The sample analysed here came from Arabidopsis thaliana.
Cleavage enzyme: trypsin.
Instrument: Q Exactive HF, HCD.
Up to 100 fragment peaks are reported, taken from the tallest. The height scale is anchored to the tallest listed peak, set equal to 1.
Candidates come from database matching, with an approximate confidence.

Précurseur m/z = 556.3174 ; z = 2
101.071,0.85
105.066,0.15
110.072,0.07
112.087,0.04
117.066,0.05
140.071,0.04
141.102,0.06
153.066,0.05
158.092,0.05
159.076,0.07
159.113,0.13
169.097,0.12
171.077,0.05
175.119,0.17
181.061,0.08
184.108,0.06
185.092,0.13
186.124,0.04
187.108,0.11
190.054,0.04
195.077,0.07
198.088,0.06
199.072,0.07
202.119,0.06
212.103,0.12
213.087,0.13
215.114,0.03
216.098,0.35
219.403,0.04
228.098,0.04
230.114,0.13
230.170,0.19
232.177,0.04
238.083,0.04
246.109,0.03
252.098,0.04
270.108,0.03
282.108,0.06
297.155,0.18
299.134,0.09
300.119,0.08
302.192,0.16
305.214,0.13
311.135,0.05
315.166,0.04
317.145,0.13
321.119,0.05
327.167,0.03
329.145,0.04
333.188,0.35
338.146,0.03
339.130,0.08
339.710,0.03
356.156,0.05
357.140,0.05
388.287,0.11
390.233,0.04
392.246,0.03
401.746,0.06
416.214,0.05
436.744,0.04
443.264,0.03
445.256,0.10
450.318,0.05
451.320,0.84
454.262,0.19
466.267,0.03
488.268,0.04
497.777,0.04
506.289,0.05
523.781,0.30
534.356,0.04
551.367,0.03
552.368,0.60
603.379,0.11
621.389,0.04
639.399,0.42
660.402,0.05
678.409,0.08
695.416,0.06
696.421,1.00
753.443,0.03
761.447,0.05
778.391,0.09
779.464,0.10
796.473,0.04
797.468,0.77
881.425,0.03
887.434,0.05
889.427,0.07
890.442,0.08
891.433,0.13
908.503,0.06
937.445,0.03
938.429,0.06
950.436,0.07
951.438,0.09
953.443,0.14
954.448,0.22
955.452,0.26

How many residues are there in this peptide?
Length: 8 residues.

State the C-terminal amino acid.
Lysine [K].

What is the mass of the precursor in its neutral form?
Take the m/z, subtract 1.00728, multiply what remains by 2, and you get 1110.620 Da.

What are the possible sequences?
{"VSQTGSTK(+304.21)": "near certain"}

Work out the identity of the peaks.
101.071: Imm-Q
159.113: a2
169.097: b2-H2O
187.108: b2
228.098: int. TGS-H2O
246.109: int. TGS
297.155: b3-H2O
299.134: int. SQT-H2O
305.214: cleaved tag
315.166: b3
317.145: int. SQT
339.710: y4-H2O^2+
390.233: y5-H2O^2+
416.214: b4
451.320: y1
454.262: y6-H2O^2+
497.777: y7-H2O^2+
534.356: y2-H2O
552.368: y2
621.389: y3-H2O
639.399: y3
678.409: y4-H2O
696.421: y4
779.464: y5-H2O
797.468: y5
908.503: y6-NH3

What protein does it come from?
Dolichyl-diphosphooligosaccharide--protein glycosyltransferase subunit STT3B (STT3B, Q9FX21), residues 463 to 470; the same sequence is also encoded elsewhere (other genes: 1).

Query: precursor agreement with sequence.
The theoretical m/z is 556.3175, which gives an error of -0.3 ppm.

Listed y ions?
y1, y2, y3, y4 and y5.